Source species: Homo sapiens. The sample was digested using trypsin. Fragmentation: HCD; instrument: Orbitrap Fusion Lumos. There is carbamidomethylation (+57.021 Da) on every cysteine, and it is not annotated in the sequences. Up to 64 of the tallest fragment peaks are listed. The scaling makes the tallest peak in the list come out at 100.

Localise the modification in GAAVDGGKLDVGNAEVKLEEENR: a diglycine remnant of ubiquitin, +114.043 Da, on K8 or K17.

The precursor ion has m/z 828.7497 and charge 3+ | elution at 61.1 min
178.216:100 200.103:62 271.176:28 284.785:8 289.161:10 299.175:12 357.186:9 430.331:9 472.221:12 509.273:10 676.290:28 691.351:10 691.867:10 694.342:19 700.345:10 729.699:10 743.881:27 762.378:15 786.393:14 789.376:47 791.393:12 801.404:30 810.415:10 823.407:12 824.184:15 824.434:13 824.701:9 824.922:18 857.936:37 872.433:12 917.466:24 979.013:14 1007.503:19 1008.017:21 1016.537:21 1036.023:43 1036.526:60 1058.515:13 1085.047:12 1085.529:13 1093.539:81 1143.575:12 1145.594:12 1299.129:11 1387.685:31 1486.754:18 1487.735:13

Evidence: y14^2+ at 801.404, y15^2+ at 857.936 and y12 at 1387.685. Fits K8. Does not fit K17. The answer is K8, corresponding to GAAVDGGK[+114.0429]LDVGNAEVKLEEENR.

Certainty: secure, 99%
Matched peaks: 200.103 b3, 271.176 a4, 289.161 y2, 299.175 b4, 357.186 internal GGK[+114.0429], 676.290 y5, 694.342 y12^2+, 743.881 y13^2+, 789.376 y6, 801.404 y14^2+, 857.936 y15^2+, 917.466 y7, 979.013 y16^2+, 1007.503 y17^2+, 1016.537 y8, 1036.023 y18^2+, 1036.526 y18^2+ M+1, 1093.539 y19^2+, 1145.594 y9, 1387.685 y12, 1486.754 y13